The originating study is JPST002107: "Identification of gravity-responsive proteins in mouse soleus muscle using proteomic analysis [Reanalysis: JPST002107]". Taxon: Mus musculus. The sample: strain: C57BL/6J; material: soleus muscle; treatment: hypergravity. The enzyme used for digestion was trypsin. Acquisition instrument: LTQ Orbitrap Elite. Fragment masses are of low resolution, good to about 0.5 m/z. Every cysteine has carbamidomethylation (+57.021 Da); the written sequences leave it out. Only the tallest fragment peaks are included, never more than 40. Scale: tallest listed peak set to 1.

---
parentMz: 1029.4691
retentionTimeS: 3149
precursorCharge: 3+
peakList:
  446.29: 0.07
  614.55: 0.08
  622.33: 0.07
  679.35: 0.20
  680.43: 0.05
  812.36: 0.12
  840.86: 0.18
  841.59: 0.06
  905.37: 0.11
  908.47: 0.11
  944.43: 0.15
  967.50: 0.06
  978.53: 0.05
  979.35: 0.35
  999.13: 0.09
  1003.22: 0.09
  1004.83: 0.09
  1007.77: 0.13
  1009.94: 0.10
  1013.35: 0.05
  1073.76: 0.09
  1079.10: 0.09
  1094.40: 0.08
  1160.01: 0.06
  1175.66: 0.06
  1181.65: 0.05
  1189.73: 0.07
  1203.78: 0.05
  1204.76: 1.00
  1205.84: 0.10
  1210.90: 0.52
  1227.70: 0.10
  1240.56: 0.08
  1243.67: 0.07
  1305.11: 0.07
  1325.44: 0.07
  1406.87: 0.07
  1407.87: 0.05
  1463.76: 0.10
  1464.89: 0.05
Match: GLP(ox)GPP(ox)GAP(ox)GPQGFQGPPGEP(ox)GEP(ox)GGSGPM(ox)GPR
Match confidence: 0.15
Lower-ranked matches: GLP(ox)GPP(ox)GAP(ox)GPQGFQGPP(ox)GEPGEP(ox)GGSGPM(ox)GPR (confidence 0.10); GLP(ox)GPP(ox)GAP(ox)GPQGFQGPP(ox)GEPGEP(ox)GGSGP(ox)MGPR (confidence 0.05)
Too few site-determining ions to place the modification firmly.
Observed mass: 3085.385 Da
Annotation (first sequence): y13++ = 622.33; b8 = 679.35; b8 isotope = 680.43; y17++ = 812.36; y18++ = 840.86; y19++ = 905.37; y10 = 944.43; y20++ = 978.53; b21++ = 979.35; b22++ = 1007.77; y11 = 1073.76; y25++ = 1204.76; y13 = 1243.67; y28++ = 1325.44; b15 = 1406.87; b15 isotope = 1407.87; b16 = 1463.76; b16 isotope = 1464.89